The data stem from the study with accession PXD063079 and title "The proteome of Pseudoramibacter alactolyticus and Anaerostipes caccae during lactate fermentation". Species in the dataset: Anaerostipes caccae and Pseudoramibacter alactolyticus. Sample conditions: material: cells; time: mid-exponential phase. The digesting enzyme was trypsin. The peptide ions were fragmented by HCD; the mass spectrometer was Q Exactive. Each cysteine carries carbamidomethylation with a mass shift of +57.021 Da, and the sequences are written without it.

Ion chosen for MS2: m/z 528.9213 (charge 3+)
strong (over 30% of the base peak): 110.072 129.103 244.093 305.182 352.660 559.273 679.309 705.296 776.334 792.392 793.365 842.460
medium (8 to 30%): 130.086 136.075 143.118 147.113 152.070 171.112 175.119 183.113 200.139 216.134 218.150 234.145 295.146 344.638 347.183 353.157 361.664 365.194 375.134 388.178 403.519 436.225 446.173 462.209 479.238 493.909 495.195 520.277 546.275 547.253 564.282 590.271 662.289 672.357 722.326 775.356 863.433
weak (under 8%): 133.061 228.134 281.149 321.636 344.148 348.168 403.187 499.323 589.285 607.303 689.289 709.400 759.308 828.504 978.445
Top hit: QVHNQDAIDQMASK (99%)
Modifications: none; Explained intensity: 76%; Cleavages seen: 12 of 13; Species: Anaerostipes caccae
Peaks accounted for:
147.113 y1 +K
234.145 y2 +S
305.182 y3 +A
436.225 y4 +M
564.282 y5 +Q
679.309 y6 +D
792.392 y7 +I
863.433 y8 +A
978.445 y9 +D
228.134 b2 +QV
365.194 b3 +H
479.238 b4 +N
607.303 b5 +Q
722.326 b6 +D
361.664 b6²⁺
793.365 b7 +A
129.103 y1-H2O
130.086 y1-NH3
216.134 y2-H2O
546.275 y5-H2O
547.253 y5-NH3
662.289 y6-NH3
347.183 b3-H2O
348.168 b3-NH3
462.209 b4-NH3
589.285 b5-H2O
590.271 b5-NH3
295.146 b5-H2O²⁺
705.296 b6-NH3
352.660 b6-H2O²⁺
353.157 b6-NH3²⁺
775.356 b7-H2O
776.334 b7-NH3
388.178 b7-H2O²⁺
200.139 a2
244.093 int. QD
375.134 int. DQM
446.173 int. DQMA
495.195 int. HNQD
110.072 H immonium